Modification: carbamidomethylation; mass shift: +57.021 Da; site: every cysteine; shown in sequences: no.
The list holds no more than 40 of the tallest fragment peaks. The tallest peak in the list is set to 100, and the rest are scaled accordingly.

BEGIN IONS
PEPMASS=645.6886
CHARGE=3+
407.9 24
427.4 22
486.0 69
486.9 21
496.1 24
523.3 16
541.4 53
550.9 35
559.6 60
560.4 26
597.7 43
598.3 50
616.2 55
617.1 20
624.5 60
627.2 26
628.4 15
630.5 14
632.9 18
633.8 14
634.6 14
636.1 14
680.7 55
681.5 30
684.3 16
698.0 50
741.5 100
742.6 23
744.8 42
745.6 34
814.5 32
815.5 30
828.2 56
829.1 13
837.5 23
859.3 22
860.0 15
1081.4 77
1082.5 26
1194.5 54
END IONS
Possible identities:
1. VYFIQEEGDLVTPLIAK (90%)
Modified residues: none
Theoretical neutral mass: 1934.0401 Da
Precursor mass error: +2.0 ppm
Matched intensity: 35%
Neutral mass: 1934.044 Da
Residues the ladder does not order: V1-I4, Q5-D9, V11-T12, P13-I15, A16-K17
Identified fragments:
* 541.4 = y5
* 741.5 = y7
* 523.3 = b4
* 1081.4 = b9
* 1194.5 = b10
* 597.7 = b10++
* 698.0 = b12++
* 859.3 = b15++
* 427.4 = y4-NH3
* 742.6 = y7 13C
* 1082.5 = b9 13C

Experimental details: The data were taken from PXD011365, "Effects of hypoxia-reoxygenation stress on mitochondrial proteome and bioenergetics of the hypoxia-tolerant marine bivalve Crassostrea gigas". The sample was obtained from Magallana gigas. Sample conditions: material: gill mitochondria; extract: phosphoprotein-enriched mitochondrial proteins. Peptides were generated by digestion with trypsin. Expect fragment mass errors of up to 0.5 m/z.